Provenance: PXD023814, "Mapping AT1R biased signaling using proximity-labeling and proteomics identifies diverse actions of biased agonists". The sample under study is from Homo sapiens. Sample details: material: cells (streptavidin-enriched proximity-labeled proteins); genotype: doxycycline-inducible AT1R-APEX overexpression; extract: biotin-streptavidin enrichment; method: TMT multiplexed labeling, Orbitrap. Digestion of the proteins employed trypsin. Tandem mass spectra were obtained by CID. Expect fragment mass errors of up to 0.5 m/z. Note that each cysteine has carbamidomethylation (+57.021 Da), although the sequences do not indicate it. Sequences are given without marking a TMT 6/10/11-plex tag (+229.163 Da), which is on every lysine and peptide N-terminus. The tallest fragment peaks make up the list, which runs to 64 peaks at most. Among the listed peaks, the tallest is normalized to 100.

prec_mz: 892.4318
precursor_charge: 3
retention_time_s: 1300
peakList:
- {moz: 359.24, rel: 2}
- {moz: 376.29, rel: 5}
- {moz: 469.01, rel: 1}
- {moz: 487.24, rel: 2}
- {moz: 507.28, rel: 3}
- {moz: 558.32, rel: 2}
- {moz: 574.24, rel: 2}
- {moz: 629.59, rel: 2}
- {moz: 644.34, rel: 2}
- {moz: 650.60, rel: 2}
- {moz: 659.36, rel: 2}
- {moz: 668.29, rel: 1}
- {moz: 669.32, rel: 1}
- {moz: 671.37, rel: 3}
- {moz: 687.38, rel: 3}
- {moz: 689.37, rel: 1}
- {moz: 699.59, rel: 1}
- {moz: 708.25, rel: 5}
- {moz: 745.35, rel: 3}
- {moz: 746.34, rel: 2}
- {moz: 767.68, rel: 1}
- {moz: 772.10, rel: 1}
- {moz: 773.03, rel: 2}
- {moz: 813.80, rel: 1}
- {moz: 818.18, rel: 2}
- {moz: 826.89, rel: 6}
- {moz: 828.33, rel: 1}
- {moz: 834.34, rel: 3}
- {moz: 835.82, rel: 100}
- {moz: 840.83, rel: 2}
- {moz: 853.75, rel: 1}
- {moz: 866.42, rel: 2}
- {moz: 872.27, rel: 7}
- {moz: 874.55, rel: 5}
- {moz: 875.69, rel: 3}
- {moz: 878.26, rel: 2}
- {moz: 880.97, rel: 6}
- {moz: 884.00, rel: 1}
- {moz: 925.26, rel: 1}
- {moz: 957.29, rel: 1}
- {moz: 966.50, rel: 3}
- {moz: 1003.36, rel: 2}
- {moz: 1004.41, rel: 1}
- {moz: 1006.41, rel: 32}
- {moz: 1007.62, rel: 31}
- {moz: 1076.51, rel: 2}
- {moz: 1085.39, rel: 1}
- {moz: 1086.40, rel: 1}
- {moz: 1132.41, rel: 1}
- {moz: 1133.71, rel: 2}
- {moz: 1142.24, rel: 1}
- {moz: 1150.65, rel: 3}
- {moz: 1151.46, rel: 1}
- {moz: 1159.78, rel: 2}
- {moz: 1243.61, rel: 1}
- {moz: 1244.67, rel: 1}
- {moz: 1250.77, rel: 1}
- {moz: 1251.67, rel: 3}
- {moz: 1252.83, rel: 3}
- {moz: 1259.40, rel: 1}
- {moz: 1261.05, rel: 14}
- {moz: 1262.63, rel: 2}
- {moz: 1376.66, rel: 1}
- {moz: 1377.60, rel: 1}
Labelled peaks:
- 376.29: y1 +K
- 507.28: y2 +M
- 644.34: y3 +H
- 745.35: y4 +T
- 835.82: y11 2+
- 687.38: b4
- 834.34: b5 +F
- 1006.41: b7 +GD
- 746.34: y4 iso1
Peptide: EQSIFGDHRDEEEETHMK 0.99
Modifications: only the fixed ones | Calculated monoisotopic mass: 2674.2699 Da | Precursor mass error: +1.4 ppm | Share of listed intensity explained: 50% | Cleavages seen: 7 of 17 | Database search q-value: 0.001 | Organism: Homo sapiens